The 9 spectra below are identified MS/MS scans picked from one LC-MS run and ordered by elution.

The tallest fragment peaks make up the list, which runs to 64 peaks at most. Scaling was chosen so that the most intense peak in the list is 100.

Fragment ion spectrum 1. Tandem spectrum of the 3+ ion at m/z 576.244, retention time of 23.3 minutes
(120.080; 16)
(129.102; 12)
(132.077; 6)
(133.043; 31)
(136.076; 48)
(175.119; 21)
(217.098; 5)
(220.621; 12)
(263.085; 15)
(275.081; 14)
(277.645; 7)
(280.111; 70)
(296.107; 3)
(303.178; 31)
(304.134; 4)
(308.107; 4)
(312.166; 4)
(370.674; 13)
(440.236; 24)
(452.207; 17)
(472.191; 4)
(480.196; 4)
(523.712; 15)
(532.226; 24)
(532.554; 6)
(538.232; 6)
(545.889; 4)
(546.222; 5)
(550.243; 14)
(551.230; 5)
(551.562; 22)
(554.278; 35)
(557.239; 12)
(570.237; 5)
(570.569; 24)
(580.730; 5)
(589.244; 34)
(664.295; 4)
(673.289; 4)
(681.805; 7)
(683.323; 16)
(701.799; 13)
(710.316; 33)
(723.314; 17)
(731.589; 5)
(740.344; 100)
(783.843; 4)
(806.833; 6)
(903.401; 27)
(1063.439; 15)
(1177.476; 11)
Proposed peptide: C(+57.02)FK(+114.04)NC(+57.02)YGENHQR
Est. probability: 99%
Other possibilities: none
Interpreted peaks:
m/z 120.08: F immonium
m/z 133.04: a1+
m/z 136.08: Y immonium
m/z 175.12: y1+
m/z 220.62: y3++
m/z 275.08: int NC(+57.02)
m/z 277.65: y4++
m/z 280.11: a2+
m/z 303.18: y2+
m/z 308.11: b2+
m/z 370.67: y6++
m/z 440.24: y3+
m/z 452.21: y7++
m/z 523.71: y8-NH3++
m/z 532.23: y8++
m/z 550.24: b3+
m/z 554.28: y4+
m/z 570.24: precursor-H2O+++
m/z 570.57: precursor-NH3+++
m/z 580.73: y9-NH3++
m/z 589.24: y9++
m/z 664.30: b4+
m/z 683.32: y5+
m/z 701.80: y10-NH3++
m/z 710.32: y10++
m/z 723.31: y6-NH3+
m/z 740.34: y6+
m/z 783.84: y11++
m/z 903.40: y7+
m/z 1063.44: y8+
m/z 1177.48: y9+

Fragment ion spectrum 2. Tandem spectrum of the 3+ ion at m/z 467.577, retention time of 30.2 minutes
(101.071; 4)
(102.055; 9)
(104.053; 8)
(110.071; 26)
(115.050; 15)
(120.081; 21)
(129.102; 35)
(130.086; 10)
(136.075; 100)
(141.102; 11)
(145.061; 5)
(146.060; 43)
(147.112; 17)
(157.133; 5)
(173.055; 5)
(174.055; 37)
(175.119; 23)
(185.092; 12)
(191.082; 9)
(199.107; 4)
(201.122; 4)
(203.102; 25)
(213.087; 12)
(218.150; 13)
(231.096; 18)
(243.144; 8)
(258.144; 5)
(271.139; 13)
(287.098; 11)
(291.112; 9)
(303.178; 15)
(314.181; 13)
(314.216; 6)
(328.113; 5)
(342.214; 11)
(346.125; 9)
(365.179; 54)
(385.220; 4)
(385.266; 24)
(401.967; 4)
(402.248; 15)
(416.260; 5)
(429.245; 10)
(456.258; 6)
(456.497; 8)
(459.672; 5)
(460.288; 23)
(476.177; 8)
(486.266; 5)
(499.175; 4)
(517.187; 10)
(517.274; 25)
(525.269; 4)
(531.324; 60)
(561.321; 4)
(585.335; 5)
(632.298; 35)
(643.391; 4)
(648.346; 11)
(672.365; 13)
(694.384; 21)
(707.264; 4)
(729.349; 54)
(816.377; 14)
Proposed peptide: SGVK(+114.04)VSPDDVQR
Est. probability: 99%
Other possibilities: none
Interpreted peaks:
m/z 101.07: Q immonium
m/z 145.06: b2+
m/z 175.12: y1+
m/z 303.18: y2+
m/z 328.11: int PDD
m/z 365.18: y6++
m/z 402.25: y3+
m/z 429.25: int K(+114.04)VS
m/z 486.27: b4+
m/z 517.27: y4+
m/z 585.34: b5+
m/z 632.30: y5+
m/z 648.35: y11-H2O++
m/z 672.37: b6+
m/z 729.35: y6+
m/z 816.38: y7+

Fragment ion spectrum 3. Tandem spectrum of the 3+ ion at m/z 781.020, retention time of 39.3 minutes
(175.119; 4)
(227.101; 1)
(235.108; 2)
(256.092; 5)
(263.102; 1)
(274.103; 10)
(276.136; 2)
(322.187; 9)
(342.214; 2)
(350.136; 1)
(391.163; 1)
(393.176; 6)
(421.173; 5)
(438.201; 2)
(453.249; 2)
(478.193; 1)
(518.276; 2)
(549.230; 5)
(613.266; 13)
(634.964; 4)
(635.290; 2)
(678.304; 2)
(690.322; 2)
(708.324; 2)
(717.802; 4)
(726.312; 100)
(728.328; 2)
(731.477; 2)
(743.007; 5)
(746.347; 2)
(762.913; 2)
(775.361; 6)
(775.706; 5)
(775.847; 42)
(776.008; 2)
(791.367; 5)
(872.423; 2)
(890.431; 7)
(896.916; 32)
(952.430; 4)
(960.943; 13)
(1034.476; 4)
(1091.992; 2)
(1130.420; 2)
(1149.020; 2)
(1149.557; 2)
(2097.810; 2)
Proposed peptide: ASDFQK(+114.04)VPEGGC(+57.02)SRPC(+57.02)EFR
Est. probability: 99%
Other possibilities: none
Interpreted peaks:
m/z 175.12: y1+
m/z 227.10: int PE
m/z 235.11: int DF-CO
m/z 256.09: b3-H2O+
m/z 263.10: int DF
m/z 274.10: b3+
m/z 276.14: int FQ
m/z 322.19: y2+
m/z 342.21: int K(+114.04)V
m/z 350.14: int SDF
m/z 391.16: int DFQ
m/z 393.18: a4+
m/z 421.17: b4+
m/z 478.19: int SDFQ
m/z 518.28: int FQK(+114.04)
m/z 549.23: b5+
m/z 613.27: y10++
m/z 717.80: y12-NH3++
m/z 726.31: y12++
m/z 728.33: y17+++
m/z 775.85: y13++
m/z 791.37: b6+
m/z 872.42: b7-H2O+
m/z 890.43: b7+
m/z 896.92: y14++
m/z 952.43: y15-NH3++
m/z 960.94: y15++
m/z 1034.48: y16++
m/z 1091.99: y17++

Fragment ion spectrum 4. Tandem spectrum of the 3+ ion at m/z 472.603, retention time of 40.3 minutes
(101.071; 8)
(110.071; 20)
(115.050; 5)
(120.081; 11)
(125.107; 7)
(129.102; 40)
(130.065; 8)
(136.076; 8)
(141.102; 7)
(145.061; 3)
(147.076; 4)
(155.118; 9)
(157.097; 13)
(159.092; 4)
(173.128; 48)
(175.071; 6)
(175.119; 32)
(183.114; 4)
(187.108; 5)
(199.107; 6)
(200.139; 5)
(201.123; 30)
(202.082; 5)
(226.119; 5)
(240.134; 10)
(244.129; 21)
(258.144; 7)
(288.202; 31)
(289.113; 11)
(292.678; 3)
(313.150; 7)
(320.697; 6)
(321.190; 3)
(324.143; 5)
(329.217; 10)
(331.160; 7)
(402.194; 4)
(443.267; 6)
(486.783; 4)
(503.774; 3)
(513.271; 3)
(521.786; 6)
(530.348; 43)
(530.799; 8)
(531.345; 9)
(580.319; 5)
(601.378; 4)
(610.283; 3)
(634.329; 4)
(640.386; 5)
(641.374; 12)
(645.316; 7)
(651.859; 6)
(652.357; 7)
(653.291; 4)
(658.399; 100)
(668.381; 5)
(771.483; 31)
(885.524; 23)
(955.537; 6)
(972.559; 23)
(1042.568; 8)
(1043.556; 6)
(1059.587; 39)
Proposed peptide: LSGVSSNIQK(+114.04)LR
Est. probability: 99%
Other possibilities: none
Interpreted peaks:
m/z 101.07: Q immonium
m/z 129.10: int GV-CO
m/z 145.06: int SG
m/z 147.08: int SS-CO
m/z 157.10: int GV
m/z 173.13: a2+
m/z 175.07: int SS
m/z 175.12: y1+
m/z 183.11: b2-H2O+
m/z 187.11: int VS
m/z 201.12: b2+
m/z 202.08: int SN
m/z 226.12: int SGV-H2O
m/z 240.13: b3-H2O+
m/z 244.13: int SGV
m/z 258.14: b3+
m/z 288.20: y2+
m/z 289.11: int SSN
m/z 321.19: y4-NH3++
m/z 331.16: int SGVS
m/z 443.27: y6++
m/z 486.78: y7++
m/z 513.27: b6-H2O+
m/z 521.79: y8-NH3++
m/z 640.39: y4-H2O+
m/z 641.37: y4-NH3+
m/z 645.32: b7+
m/z 651.86: y11++
m/z 652.36: y11++ isotope
m/z 658.40: y4+
m/z 771.48: y5+
m/z 885.52: y6+
m/z 955.54: y7-NH3+
m/z 972.56: y7+
m/z 1042.57: y8-NH3+
m/z 1059.59: y8+

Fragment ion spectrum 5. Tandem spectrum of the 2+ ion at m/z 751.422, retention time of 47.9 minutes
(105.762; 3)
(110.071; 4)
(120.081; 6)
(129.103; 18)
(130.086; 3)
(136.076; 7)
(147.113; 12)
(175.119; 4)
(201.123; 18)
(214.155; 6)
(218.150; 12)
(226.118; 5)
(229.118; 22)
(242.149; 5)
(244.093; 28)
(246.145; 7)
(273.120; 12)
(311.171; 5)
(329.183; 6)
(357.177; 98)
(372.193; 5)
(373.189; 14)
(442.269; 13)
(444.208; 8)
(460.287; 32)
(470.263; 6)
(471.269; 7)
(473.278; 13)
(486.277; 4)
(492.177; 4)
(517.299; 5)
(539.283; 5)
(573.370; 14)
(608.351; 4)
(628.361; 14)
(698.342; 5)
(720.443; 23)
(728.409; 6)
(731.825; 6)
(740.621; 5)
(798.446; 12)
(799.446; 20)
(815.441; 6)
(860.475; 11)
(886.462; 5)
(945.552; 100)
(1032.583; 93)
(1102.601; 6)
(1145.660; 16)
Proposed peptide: LDQISPQFIK(+114.04)AK
Est. probability: 99%
Other possibilities: none
Interpreted peaks:
m/z 120.08: F immonium
m/z 129.10: y1-H2O+
m/z 130.09: y1-NH3+
m/z 147.11: y1+
m/z 201.12: a2+
m/z 214.16: int QI-CO
m/z 218.15: y2+
m/z 226.12: int PQ
m/z 229.12: b2+
m/z 242.15: int QI
m/z 244.09: int DQ
m/z 329.18: a3+
m/z 357.18: b3+
m/z 373.19: int PQF
m/z 442.27: a4+
m/z 444.21: int DQIS
m/z 460.29: y3+
m/z 470.26: b4+
m/z 473.28: y7++
m/z 539.28: b5-H2O+
m/z 573.37: y4+
m/z 628.36: y10-H2O++
m/z 720.44: y5+
m/z 728.41: int PQFIK(+114.04)
m/z 799.45: int PQFIK(+114.04)A
m/z 945.55: y7+
m/z 1032.58: y8+
m/z 1145.66: y9+

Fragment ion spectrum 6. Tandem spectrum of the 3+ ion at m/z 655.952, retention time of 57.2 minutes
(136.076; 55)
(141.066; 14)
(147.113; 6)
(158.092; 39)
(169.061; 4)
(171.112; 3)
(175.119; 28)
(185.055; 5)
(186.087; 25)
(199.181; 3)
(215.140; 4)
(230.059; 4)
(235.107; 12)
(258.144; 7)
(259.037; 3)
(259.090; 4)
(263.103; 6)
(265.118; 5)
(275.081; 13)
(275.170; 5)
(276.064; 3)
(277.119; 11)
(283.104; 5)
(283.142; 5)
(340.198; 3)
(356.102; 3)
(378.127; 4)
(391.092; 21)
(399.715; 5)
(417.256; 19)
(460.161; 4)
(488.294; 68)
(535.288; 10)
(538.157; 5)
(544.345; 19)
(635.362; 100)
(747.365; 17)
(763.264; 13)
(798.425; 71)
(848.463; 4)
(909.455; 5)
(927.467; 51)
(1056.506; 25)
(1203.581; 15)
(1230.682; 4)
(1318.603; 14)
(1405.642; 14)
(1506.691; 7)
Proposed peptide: NANC(+57.02)TSDFEEYFAK(+114.04)R
Est. probability: 99%
Other possibilities: none
Interpreted peaks:
m/z 136.08: Y immonium
m/z 158.09: a2+
m/z 169.06: b2-NH3+
m/z 175.12: y1+
m/z 186.09: b2+
m/z 235.11: int DF-CO
m/z 259.09: int EE
m/z 263.10: int DF
m/z 275.08: int NC(+57.02)
m/z 277.12: int FE
m/z 283.10: b3-NH3+
m/z 399.72: y5++
m/z 417.26: y2+
m/z 460.16: b4+
m/z 488.29: y3+
m/z 635.36: y4+
m/z 763.26: b7+
m/z 798.43: y5+
m/z 909.46: y6-H2O+
m/z 927.47: y6+
m/z 1056.51: y7+
m/z 1203.58: y8+
m/z 1318.60: y9+
m/z 1405.64: y10+
m/z 1506.69: y11+

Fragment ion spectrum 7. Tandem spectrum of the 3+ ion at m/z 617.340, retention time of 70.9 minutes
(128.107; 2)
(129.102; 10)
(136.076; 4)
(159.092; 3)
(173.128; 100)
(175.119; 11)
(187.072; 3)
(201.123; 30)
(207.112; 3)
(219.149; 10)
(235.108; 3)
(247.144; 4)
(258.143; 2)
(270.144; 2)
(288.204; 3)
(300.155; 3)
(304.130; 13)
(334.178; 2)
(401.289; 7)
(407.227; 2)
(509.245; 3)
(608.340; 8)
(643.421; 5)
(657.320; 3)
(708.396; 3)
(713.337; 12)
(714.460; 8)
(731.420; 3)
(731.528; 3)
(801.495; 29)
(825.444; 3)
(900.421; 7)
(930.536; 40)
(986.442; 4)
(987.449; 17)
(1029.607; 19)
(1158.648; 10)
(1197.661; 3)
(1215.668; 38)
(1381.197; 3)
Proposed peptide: SLFSSIGEVESAK(+114.04)LIR
Est. probability: 99%
Other possibilities: none
Interpreted peaks:
m/z 173.13: a2+
m/z 175.12: y1+
m/z 187.07: int GE
m/z 201.12: b2+
m/z 207.11: int FS-CO
m/z 235.11: int FS
m/z 258.14: int SIG
m/z 288.20: y2+
m/z 300.16: int IGE
m/z 401.29: y3+
m/z 608.34: y10++
m/z 643.42: y4+
m/z 708.40: y12++
m/z 714.46: y5+
m/z 801.50: y6+
m/z 825.44: y14++
m/z 930.54: y7+
m/z 1029.61: y8+
m/z 1158.65: y9+
m/z 1197.66: y10-H2O+
m/z 1215.67: y10+

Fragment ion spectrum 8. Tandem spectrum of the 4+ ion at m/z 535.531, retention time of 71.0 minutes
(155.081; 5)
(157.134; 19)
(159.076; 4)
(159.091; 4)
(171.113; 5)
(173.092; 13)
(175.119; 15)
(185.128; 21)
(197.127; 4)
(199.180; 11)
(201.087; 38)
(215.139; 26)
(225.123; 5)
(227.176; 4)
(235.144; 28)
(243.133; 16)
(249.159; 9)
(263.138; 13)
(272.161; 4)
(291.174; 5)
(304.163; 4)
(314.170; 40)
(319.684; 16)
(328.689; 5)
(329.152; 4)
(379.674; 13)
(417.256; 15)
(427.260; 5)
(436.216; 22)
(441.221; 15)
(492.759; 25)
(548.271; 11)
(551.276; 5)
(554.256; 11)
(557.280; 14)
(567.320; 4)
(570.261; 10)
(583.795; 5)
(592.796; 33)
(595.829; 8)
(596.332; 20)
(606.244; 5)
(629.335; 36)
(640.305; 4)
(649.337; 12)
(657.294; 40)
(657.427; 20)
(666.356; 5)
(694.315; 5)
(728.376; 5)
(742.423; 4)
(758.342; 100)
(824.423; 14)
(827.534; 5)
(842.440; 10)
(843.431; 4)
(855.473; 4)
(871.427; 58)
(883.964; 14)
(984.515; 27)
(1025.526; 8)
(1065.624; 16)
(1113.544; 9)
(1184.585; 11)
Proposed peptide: QEK(+114.04)ALSAIAELLTSEHER
Est. probability: 99%
Other possibilities: none
Interpreted peaks:
m/z 157.13: int AL-CO
m/z 159.08: int SA
m/z 173.09: int AE-CO
m/z 175.12: y1+
m/z 185.13: int AL
m/z 197.13: int LT-H2O
m/z 199.18: int LL-CO
m/z 201.09: int AE
m/z 215.14: int LT
m/z 225.12: int EL-H2O
m/z 227.18: int LL
m/z 243.13: int EL
m/z 272.16: int ALS
m/z 304.16: y2+
m/z 314.17: int IAE
m/z 329.15: y5++
m/z 379.67: y6++
m/z 436.22: y7++
m/z 441.22: y3+
m/z 492.76: y8++
m/z 548.27: y9-H2O++
m/z 554.26: b4-NH3+
m/z 557.28: y9++
m/z 570.26: y4+
m/z 583.80: y10-H2O++
m/z 592.80: y10++
m/z 649.34: y11++
m/z 657.29: y5+
m/z 666.36: b5-H2O+
m/z 728.38: y13++
m/z 758.34: y6+
m/z 824.42: b7-H2O+
m/z 842.44: b7+
m/z 871.43: y7+
m/z 984.52: y8+
m/z 1113.54: y9+
m/z 1184.59: y10+

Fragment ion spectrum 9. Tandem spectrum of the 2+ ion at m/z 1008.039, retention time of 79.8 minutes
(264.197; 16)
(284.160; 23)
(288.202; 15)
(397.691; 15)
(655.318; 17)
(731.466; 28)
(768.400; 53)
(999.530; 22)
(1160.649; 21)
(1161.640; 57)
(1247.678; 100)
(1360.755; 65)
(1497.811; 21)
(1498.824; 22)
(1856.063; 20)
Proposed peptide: SPVFSHLSSSLQGLWTIR
Est. probability: 90%
Other possibilities: none
Interpreted peaks:
m/z 284.16: b3+
m/z 288.20: y2+
m/z 655.32: b6+
m/z 768.40: b7+
m/z 999.53: precursor-NH3++
m/z 1160.65: y10+
m/z 1247.68: y11+
m/z 1360.76: y12+
m/z 1497.81: y13+
m/z 1498.82: y13+ isotope

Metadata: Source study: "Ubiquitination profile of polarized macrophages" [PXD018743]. The sample was sourced from Mus musculus. Urea lysis, DTT reduction, iodoacetamide alkylation, trypsin digestion, C18 desalting, K-ε-GG antibody enrichment (PTMScan); nanoLC on 30 cm C18 column, Q Exactive Plus data-dependent top 10, positive mode. Enzyme: trypsin. Fragmentation = HCD.